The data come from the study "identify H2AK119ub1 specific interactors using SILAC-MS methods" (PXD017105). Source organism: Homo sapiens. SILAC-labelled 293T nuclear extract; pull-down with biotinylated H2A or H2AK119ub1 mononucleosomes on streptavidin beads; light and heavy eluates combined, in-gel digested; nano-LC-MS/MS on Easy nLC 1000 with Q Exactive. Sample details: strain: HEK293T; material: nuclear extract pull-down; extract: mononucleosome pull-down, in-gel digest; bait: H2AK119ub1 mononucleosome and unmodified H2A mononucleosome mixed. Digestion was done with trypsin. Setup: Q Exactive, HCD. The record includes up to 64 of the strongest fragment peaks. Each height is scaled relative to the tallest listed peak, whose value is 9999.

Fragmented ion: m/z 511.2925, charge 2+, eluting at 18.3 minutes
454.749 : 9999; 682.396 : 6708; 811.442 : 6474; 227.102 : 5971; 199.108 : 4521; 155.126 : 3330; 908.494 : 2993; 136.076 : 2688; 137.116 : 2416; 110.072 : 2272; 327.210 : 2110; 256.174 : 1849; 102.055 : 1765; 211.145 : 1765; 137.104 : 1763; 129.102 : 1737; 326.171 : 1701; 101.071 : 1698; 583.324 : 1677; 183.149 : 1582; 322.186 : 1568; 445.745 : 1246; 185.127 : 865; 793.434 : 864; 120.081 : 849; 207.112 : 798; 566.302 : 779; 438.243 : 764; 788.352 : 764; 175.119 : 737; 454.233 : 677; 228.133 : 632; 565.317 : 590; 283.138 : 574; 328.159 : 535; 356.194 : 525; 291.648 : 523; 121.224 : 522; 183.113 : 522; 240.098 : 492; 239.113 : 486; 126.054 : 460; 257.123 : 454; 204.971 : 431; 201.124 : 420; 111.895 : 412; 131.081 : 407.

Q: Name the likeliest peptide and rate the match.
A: LPEVQQATK[+8.0142]
Posterior probability: 99%
Other possibilities: nothing close

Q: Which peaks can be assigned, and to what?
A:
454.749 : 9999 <y8++>; 682.396 : 6708 <y6>; 811.442 : 6474 <y7>; 227.102 : 5971 <int. PE>; 199.108 : 4521 <int. PE-CO>; 155.126 : 3330 <y1>; 908.494 : 2993 <y8>; 136.076 : 2688 <?>; 137.116 : 2416 <y1-H2O>; 110.072 : 2272 <?>; 327.210 : 2110 <y3>; 256.174 : 1849 <y2>; 102.055 : 1765 <immonium E>; 211.145 : 1765 <b2>; 137.104 : 1763 <?>; 129.102 : 1737 <?>; 326.171 : 1701 <int. PEV>; 101.071 : 1698 <immonium Q>; 583.324 : 1677 <y5>; 183.149 : 1582 <a2>; 322.186 : 1568 <?>; 445.745 : 1246 <y8-H2O++>; 185.127 : 865 <?>; 793.434 : 864 <y7-H2O>; 120.081 : 849 <?>; 207.112 : 798 <?>; 566.302 : 779 <y5-NH3>; 438.243 : 764 <y4-NH3>; 788.352 : 764 <?>; 175.119 : 737 <?>; 454.233 : 677 <?>; 228.133 : 632 <int. VQ>; 565.317 : 590 <y5-H2O>; 283.138 : 574 <?>; 328.159 : 535 <int. QQA>; 356.194 : 525 <int. VQQ>; 291.648 : 523 <?>; 121.224 : 522 <?>; 183.113 : 522 <?>; 240.098 : 492 <?>; 239.113 : 486 <?>; 126.054 : 460 <?>; 257.123 : 454 <int. QQ>; 204.971 : 431 <?>; 201.124 : 420 <?>; 111.895 : 412 <?>; 131.081 : 407 <?>.